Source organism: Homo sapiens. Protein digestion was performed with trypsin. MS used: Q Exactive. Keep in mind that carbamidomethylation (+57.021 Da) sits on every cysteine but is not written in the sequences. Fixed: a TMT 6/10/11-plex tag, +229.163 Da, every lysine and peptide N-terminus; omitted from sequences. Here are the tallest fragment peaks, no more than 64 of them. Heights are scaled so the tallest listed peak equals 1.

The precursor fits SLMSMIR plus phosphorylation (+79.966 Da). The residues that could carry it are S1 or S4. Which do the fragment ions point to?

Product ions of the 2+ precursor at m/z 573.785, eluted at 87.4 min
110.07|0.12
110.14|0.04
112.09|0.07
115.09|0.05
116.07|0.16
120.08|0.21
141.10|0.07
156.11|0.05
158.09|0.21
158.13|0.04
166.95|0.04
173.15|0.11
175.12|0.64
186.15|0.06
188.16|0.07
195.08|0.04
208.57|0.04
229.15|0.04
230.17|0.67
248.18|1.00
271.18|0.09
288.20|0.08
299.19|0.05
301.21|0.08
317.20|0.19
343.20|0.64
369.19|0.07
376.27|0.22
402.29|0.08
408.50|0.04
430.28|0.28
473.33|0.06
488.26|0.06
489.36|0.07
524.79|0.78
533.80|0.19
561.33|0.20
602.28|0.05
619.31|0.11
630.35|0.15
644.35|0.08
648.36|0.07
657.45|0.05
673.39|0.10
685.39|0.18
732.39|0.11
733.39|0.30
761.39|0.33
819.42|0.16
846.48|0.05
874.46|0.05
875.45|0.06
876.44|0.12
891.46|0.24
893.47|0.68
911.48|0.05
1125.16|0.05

With the modification on S4 there is a fit to b1 at 317.20, b2 at 430.28 and b3 at 561.33; with it on S1 there is not. S4 is the site: SLMS[Phospho]MIR.

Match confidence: firm
Identified fragments:
* 524.79 = parent-98^2+
* 230.17 = cleaved tag
* 175.12 = y1
* 761.39 = b5-98
* 430.28 = b2
* 158.09 = y1-17
* 561.33 = b3
* 317.20 = b1
* 630.35 = b4-98
* 619.31 = y5-98
* 732.39 = y6-98
* 271.18 = y2-17
* 288.20 = y2
* 402.29 = a2
* 112.09 = imm(R-17)
* 488.26 = y4-98